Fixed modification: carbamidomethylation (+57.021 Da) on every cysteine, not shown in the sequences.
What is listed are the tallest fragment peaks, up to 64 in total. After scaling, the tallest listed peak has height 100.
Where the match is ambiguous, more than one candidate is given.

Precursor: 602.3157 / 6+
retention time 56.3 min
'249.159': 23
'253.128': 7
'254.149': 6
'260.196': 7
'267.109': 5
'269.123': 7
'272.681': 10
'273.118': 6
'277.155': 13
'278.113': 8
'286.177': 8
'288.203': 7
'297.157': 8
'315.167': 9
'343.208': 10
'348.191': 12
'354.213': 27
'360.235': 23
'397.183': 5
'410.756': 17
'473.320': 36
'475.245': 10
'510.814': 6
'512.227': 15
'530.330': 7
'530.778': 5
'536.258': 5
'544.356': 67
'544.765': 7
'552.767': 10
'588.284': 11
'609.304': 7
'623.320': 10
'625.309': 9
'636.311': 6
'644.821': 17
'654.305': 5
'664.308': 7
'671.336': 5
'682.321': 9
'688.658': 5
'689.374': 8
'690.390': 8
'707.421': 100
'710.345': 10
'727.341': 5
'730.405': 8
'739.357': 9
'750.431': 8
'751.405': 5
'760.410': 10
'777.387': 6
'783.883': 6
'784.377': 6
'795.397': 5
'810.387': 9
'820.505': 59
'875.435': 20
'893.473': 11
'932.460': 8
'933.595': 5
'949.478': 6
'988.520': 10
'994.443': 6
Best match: LSAEHGSLHK[+43.0058]NAMFVPHYNLNANSIIYALKGR (tentative)
Observed mass: 3607.851 Da
Annotation:
y3 360.235
y4 473.320
y5 544.356
y5++ 272.681
y6 707.421
y6++ 354.213
y7 820.505
y7++ 410.756
y8 933.595
y9++ 510.814
b7 682.321
b8 795.397
b9 932.460
b11++ 609.304
b12++ 644.821
b13++ 710.345
b14++ 783.883
y3-NH3 343.208
y6-NH3 690.390
b3-H2O 254.149
b7-H2O 664.308
b8-H2O 777.387
b12-NH3++ 636.311
internal IY-CO 249.159
internal EH 267.109
internal ANS 273.118
internal IY 277.155
internal YN 278.113
internal NSI-H2O 297.157
internal NSI 315.167
internal IYA 348.191
internal PHYN 512.227
internal PHYNL 625.309
internal PHYNLN 739.357

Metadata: Proteolysis: trypsin. Peptide fragmentation: HCD.